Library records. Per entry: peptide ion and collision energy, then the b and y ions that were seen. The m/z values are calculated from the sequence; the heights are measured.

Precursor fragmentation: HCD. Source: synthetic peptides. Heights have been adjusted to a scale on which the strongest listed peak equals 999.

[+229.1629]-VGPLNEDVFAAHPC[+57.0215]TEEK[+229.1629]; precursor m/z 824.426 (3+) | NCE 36
(329.239, 130) = b1
(376.276, 150) = y1
(386.260, 80) = b2
(448.223, 20) = y5++
(483.313, 10) = b3
(496.750, 190) = y6++
(505.318, 120) = y2
(565.279, 70) = y7++
(596.397, 120) = b4
(634.361, 100) = y3
(636.316, 40) = y9++
(709.850, 30) = y10++
(710.440, 80) = b5
(735.409, 180) = y4
(740.393, 40) = b12++
(759.385, 40) = y11++
(839.482, 50) = b6
(895.439, 160) = y5
(938.441, 20) = y14++
(954.509, 420) = b7
(992.492, 999) = y6
(1048.501, 10) = b17++
(1053.578, 250) = b8
(1072.020, 30) = y17++
(1129.551, 60) = y7
(1200.646, 140) = b9
(1271.683, 200) = b10
(1342.720, 280) = b11
(1418.694, 10) = y10
(1479.779, 40) = b12

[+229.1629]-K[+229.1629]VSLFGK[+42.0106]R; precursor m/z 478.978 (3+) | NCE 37
(175.119, 979) = y1
(275.161, 30) = y4++
(294.218, 749) = b1++
(343.752, 410) = b2++
(345.224, 20) = y2
(387.268, 849) = b3++
(402.246, 190) = y3
(443.810, 779) = b4++
(517.344, 809) = b5++
(545.855, 999) = b6++
(549.314, 460) = y4
(587.428, 100) = b1
(630.908, 589) = b7++
(662.398, 230) = y5
(686.497, 30) = b2
(749.430, 529) = y6
(773.529, 50) = b3
(848.499, 330) = y7
(886.613, 40) = b4
(1033.681, 30) = b5
(1090.703, 40) = b6

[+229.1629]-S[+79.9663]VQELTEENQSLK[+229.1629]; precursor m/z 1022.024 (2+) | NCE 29
(376.276, 999) = y1
(397.169, 480) = b1
(489.360, 300) = y2
(496.237, 40) = b2
(576.392, 430) = y3
(624.296, 260) = b3
(704.450, 200) = y4
(753.338, 340) = b4
(818.493, 380) = y5
(866.422, 260) = b5
(947.536, 360) = y6
(967.470, 20) = b6
(1076.578, 270) = y7
(1096.512, 70) = b7
(1177.626, 440) = y8
(1225.555, 50) = b8
(1290.710, 290) = y9
(1339.598, 50) = b9
(1419.753, 170) = y10
(1467.657, 40) = b10
(1547.811, 170) = y11
(1646.880, 110) = y12